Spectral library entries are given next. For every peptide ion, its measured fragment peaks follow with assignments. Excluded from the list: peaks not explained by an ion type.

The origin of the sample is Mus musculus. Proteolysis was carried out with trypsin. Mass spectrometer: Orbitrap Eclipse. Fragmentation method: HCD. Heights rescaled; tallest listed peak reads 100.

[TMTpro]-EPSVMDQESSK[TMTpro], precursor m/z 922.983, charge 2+
• 266.15|3 <internal-PSV-H2O>
• 284.16|4 <internal-PSV>
• 305.21|14 <tag ion>
• 406.26|23 <a1>
• 415.20|3 <internal-PSVM>
• 434.26|100 <b1>
• 451.32|16 <y1>
• 530.23|7 <internal-PSVMD>
• 538.35|16 <y2>
• 590.35|3 <a3>
• 600.33|3 <b3-H2O>
• 607.37|2 <y3-H2O>
• 618.34|15 <b3>
• 625.38|28 <y3>
• 689.42|11 <a4>
• 699.40|4 <b4-H2O>
• 706.36|5 <y10^2>
• 717.41|16 <b4>
• 736.42|2 <y4-H2O>
• 754.43|14 <y4>
• 848.45|10 <b5>
• 864.48|4 <y5-H2O>
• 865.46|10 <y5-NH3>
• 882.49|28 <y5>
• 913.98|6 <precursor-H2O^2>
• 963.48|29 <b6>
• 997.51|15 <y6>
• 1091.54|8 <b7>
• 1128.55|24 <y7>
• 1192.58|3 <a8>
• 1220.58|13 <b8>
• 1227.62|5 <y8>
• 1307.61|8 <b9>
• 1314.65|5 <y9>
• 1376.63|3 <b10-H2O>
• 1393.69|6 <y10-H2O>
• 1394.65|4 <b10>
• 1411.71|64 <y10>
Confidence: 99%

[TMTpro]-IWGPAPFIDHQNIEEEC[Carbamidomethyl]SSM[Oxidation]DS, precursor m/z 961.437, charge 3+
• 110.07|19 <imm. H>
• 304.11|17 <y3-CH4SO>
• 305.21|18 <tag ion>
• 350.10|30 <y3-H2O>
• 368.11|26 <y3>
• 390.30|26 <a1>
• 418.30|80 <b1>
• 437.13|14 <y4-H2O>
• 473.24|18 <internal-PFID>
• 604.38|36 <b2>
• 661.40|69 <b3>
• 719.90|16 <b10^2>
• 720.39|21 <b10^2 M+1>
• 783.92|45 <b11^2>
• 801.49|11 <a5>
• 829.49|50 <b5>
• 840.94|59 <b12^2>
• 841.45|100 <b12^2 M+1>
• 897.49|18 <b13^2>
• 1026.53|24 <b15^2>
• 1027.03|54 <b15^2 M+1>
• 1073.61|18 <b7>
• 1186.70|14 <b8>
• 1301.72|41 <b9>
Confidence: 99%

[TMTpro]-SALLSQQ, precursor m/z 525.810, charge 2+
• 147.08|23 <y1>
• 183.11|2 <internal-LS-H2O>
• 198.09|1 <internal-SQ-H2O>
• 201.12|1 <internal-LS>
• 216.10|9 <internal-SQ>
• 257.12|13 <y2-H2O>
• 258.11|16 <y2-NH3>
• 275.14|2 <y2>
• 305.21|2 <tag ion>
• 345.14|7 <y3-NH3>
• 362.17|2 <y3>
• 392.25|9 <b1>
• 435.29|4 <a2>
• 445.27|3 <b2-H2O>
• 463.28|40 <b2>
• 548.37|13 <a3>
• 558.36|1 <b3-H2O>
• 576.37|100 <b3>
• 661.46|7 <a4>
• 689.45|41 <b4>
• 748.49|3 <a5>
• 758.47|14 <b5-H2O>
• 776.48|15 <b5>
• 876.55|2 <a6>
• 886.53|4 <b6-H2O>
• 904.54|4 <b6>
Confidence: 99%

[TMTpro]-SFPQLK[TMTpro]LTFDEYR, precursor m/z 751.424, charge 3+
• 120.08|39 <imm. F>
• 136.08|15 <imm. Y>
• 175.12|47 <y1>
• 226.12|12 <internal-PQ>
• 305.21|29 <tag ion>
• 321.16|13 <y2-NH3>
• 338.18|74 <y2>
• 364.25|10 <a1>
• 392.25|54 <b1>
• 467.23|100 <y3>
• 511.32|18 <a2>
• 521.30|13 <b2-H2O>
• 539.32|70 <b2>
• 655.41|41 <b6^2>
• 711.31|13 <y5-H2O>
• 711.95|12 <b7^2>
• 764.43|26 <b4>
• 830.37|37 <y6>
• 857.48|84 <y11^2>
• 877.51|15 <b5>
• 893.53|19 <b10^2>
• 931.01|16 <y12^2>
• 943.45|42 <y7>
• 958.04|17 <b11^2>
• 1375.75|17 <y8>
• 1488.84|16 <y9>
• 1713.95|44 <y11>
Confidence: 99%

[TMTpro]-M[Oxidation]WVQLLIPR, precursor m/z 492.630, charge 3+
• 158.09|6 <y1-NH3>
• 159.09|63 <imm. W>
• 175.12|17 <y1>
• 199.18|13 <internal-LL-CO>
• 214.16|16 <internal-QL-CO>
• 227.18|6 <internal-LL>
• 242.15|15 <internal-QL>
• 255.15|41 <y2-NH3>
• 272.17|37 <y2>
• 305.21|22 <tag ion>
• 355.23|14 <internal-QLL>
• 385.26|11 <y3>
• 452.25|100 <b1>
• 498.34|32 <y4>
• 574.33|12 <b2-CH4SO>
• 610.33|22 <a2>
• 611.42|29 <y5>
• 638.33|51 <b2>
• 673.40|7 <b3-CH4SO>
• 709.40|4 <a3>
• 722.46|20 <y6-NH3>
• 737.40|6 <b3>
• 739.48|53 <y6>
• 865.45|4 <b4>
Confidence: 99%

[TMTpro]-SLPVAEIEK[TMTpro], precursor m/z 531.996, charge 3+
• 305.21|19 <tag ion>
• 392.25|16 <b1>
• 451.32|73 <y1>
• 487.32|9 <b2-H2O>
• 505.33|100 <b2>
• 562.35|16 <y2-H2O>
• 580.36|84 <y2>
• 673.46|9 <a4>
• 693.45|19 <y3>
• 701.45|55 <b4>
• 772.49|35 <b5>
• 822.49|11 <y4>
• 901.53|49 <b6>
Confidence: 99%